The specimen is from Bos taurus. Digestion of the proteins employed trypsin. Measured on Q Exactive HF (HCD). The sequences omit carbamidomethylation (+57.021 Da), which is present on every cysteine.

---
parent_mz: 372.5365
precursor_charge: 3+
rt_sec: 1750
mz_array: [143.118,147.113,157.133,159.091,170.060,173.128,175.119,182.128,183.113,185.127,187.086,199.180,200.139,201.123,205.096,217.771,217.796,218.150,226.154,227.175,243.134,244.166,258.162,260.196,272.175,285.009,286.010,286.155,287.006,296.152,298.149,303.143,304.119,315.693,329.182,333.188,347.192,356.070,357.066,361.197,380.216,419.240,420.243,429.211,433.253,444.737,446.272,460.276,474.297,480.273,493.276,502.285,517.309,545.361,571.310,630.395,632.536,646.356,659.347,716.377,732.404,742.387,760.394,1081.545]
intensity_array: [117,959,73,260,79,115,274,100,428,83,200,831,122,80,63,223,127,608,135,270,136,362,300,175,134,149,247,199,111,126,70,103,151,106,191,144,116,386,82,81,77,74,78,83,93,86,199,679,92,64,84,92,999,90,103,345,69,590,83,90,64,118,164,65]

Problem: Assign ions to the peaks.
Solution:
- imm(W), 159.091
- y1, 175.119
- a2, 200.139
- y4++, 315.693
- a3, 329.182
- y2, 361.197
- y5++, 380.216
- y6++, 444.737

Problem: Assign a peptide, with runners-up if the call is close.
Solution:
#1 QVEELRWR - secure, 99%

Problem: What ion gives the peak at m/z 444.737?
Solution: Ion y6++ is the peak at m/z 444.737: the last 6 residues (EELRWR), charge 2+.

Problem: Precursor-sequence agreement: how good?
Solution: The error is -0.6 ppm relative to the theoretical m/z of 372.5367.